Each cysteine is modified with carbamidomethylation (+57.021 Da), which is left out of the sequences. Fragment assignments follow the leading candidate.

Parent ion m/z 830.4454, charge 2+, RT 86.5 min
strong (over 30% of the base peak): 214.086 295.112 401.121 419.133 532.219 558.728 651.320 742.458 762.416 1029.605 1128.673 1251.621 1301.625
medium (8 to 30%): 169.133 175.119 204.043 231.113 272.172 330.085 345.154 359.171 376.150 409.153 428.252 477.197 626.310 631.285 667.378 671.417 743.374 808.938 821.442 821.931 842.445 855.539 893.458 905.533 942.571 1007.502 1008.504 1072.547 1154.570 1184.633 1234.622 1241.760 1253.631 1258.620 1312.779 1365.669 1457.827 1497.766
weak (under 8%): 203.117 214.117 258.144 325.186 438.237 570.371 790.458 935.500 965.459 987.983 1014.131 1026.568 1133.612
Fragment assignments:
175.12,y1+
272.17,y2+
570.37,y5+
671.42,y6+
742.46,y7+
855.54,y8+
942.57,y9+
1029.61,y10+
1128.67,y11+
1241.76,y12+
1312.78,y13+
204.04,b1+
419.13,b4+
532.22,b5+
631.29,b6+
330.09,b3-H2O+
401.12,b4-H2O+
821.44,p-H2O++
821.93,p-NH3++
Putative peptide: (+43.01)-CGSALVSSLATGLKPR
Assignment confidence: 99%
Elemental formula: C69H122N22O23S | Calculated monoisotopic mass: 1658.8774 Da | Mass error: -0.7 ppm | From protein: CWF19-like protein 1 (CWF19L1, Q69YN2)

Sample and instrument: Organism: Homo sapiens. Experimental condition: strain: NB4; material: cells; medium: RPMI-1640; method: label-free nanoLC-MS/MS, Q Exactive, Top10 HCD. Protein digestion was performed with trypsin. Note that fragmentation was by HCD.